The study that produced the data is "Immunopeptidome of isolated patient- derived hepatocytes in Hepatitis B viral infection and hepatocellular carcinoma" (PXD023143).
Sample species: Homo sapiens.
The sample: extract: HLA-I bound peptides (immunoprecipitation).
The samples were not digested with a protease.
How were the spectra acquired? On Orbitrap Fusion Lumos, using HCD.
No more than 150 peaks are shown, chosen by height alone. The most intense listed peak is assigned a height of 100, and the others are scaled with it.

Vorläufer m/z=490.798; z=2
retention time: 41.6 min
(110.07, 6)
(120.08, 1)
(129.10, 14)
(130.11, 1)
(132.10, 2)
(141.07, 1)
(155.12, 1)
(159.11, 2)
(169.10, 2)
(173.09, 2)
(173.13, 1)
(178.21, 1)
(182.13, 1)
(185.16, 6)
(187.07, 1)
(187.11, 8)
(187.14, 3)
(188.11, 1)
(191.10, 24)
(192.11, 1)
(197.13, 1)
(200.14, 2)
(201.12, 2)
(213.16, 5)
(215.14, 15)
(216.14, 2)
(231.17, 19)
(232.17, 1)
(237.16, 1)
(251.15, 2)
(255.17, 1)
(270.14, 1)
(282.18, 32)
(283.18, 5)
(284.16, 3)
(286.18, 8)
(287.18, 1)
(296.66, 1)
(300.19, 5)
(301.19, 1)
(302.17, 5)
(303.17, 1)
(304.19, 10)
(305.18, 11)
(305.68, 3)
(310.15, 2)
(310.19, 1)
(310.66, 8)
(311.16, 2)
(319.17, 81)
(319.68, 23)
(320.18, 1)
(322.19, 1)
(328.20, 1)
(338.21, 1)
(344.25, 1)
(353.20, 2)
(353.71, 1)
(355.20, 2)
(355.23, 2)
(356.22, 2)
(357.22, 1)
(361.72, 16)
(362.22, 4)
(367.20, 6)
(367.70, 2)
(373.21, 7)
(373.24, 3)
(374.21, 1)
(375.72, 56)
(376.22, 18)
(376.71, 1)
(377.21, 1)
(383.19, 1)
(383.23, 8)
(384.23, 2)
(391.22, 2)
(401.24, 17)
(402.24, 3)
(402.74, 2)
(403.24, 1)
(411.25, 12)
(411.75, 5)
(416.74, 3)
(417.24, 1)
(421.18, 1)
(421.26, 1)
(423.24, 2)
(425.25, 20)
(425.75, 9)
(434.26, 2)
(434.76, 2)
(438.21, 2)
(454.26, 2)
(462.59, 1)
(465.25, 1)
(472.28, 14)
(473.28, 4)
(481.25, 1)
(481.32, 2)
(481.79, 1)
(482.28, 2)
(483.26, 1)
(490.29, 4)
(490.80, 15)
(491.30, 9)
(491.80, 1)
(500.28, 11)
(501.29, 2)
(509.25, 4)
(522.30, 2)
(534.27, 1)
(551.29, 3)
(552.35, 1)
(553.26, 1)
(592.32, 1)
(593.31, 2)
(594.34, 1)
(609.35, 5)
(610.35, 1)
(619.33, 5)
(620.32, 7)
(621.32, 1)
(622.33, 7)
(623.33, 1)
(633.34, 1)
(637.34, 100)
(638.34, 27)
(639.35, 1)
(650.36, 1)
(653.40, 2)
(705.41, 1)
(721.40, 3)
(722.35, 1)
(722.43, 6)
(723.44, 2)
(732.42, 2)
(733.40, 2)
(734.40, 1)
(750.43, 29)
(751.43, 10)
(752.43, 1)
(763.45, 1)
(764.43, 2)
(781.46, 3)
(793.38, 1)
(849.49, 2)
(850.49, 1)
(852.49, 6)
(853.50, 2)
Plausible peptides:
  KAQTAHIVL: near certain
Molecular formula: C44H77N13O12
Share of listed intensity explained: 62%
Cleavages seen: 8 of 8
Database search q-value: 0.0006
Species: Homo sapiens
Measured neutral mass: 979.581 Da
Order not fixed by the main ion series: none
Assignments:
110.07	imm(H)
132.10	y_1
173.09	internal TA
182.13	b_2-H2O
200.14	b_2
213.16	y_2-H2O
231.17	y_2
232.17	y_2+i
251.15	internal HI
310.15	internal TAH
310.19	b_3-H2O
310.66	b_6-NH3^2
311.16	b_6-NH3^2+i
319.17	b_6^2
319.68	b_6^2+i
320.18	b_6^2+2i
322.19	internal AHI
328.20	b_3
344.25	y_3
367.20	b_7-NH3^2
367.70	b_7-NH3^2+i
375.72	b_7^2
376.22	b_7^2+i
416.74	b_8-NH3^2
417.24	b_8-NH3^2+i
421.26	internal AHIV
423.24	internal TAHI
425.25	b_8^2
425.75	b_8^2+i
438.21	internal QTAH
481.32	y_4
481.79	precursor-H2O^2
483.26	b_5-NH3
490.80	precursor^2
491.30	precursor^2+i
491.80	precursor^2+2i
500.28	b_5
501.29	b_5+i
552.35	y_5
609.35	a_6
610.35	a_6+i
619.33	b_6-H2O
620.32	b_6-NH3
621.32	b_6-NH3+i
637.34	b_6
638.34	b_6+i
639.35	b_6+2i
653.40	y_6
722.43	a_7
723.44	a_7+i
732.42	b_7-H2O
733.40	b_7-NH3
734.40	b_7-NH3+i
750.43	b_7
751.43	b_7+i
752.43	b_7+2i
763.45	y_7-H2O
764.43	y_7-NH3
781.46	y_7
849.49	b_8
850.49	b_8+i
852.49	y_8
853.50	y_8+i